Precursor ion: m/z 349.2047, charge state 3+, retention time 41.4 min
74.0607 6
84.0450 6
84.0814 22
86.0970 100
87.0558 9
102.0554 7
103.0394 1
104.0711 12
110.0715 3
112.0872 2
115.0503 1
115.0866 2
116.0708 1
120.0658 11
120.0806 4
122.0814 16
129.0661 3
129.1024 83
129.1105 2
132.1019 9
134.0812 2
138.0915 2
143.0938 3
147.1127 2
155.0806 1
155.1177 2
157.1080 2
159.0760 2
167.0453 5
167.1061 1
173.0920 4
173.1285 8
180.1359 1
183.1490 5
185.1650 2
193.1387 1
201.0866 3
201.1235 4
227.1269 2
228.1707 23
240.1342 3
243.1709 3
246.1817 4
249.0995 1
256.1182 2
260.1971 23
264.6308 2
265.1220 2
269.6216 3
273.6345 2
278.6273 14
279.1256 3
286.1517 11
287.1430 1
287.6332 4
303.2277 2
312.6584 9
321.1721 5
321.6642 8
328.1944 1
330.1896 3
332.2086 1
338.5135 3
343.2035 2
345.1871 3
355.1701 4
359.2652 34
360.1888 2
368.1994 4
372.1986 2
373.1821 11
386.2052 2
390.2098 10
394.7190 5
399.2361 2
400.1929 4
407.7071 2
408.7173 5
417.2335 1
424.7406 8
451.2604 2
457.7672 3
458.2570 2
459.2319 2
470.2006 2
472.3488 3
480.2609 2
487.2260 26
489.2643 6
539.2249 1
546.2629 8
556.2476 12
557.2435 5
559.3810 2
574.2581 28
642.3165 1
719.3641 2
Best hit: RESNSIVKI
Reliability: almost certain
Mods: none
Theoretical neutral mass: 1044.5928 Da
Intensity explained: 55%
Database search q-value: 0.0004
Protein: Coatomer subunit beta' (COPB2, P35606)
Protein's organism: Homo sapiens
Matched peaks:
- y1, 132.1019
- y2, 260.1971
- y3, 359.2652
- y3²⁺, 180.1359
- y4, 472.3488
- y5, 559.3810
- b2, 286.1517
- b3, 373.1821
- b4, 487.2260
- b5, 574.2581
- b5²⁺, 287.6332
- y2-NH3, 243.1709
- b3-H2O, 355.1701
- b4-NH3, 470.2006
- b5-H2O, 556.2476
- b5-H2O²⁺, 278.6273
- a3, 345.1871
- a4, 459.2319
- a5, 546.2629
- precursor-H2O³⁺, 343.2035
- int. SI-CO, 173.1285
- int. SI, 201.1235
- int. VK, 228.1707
- E-H2O immonium, 84.0450
- K-NH3 immonium, 84.0814
- L/I immonium, 86.0970
- N immonium, 87.0558
- E immonium, 102.0554
- R-NH3 immonium, 112.0872

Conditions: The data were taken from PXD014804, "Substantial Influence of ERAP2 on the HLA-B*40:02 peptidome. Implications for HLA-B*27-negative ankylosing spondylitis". Biological source: Homo sapiens. No digest: the peptides were measured without adding a protease. Instrument = Q Exactive; fragmentation = HCD.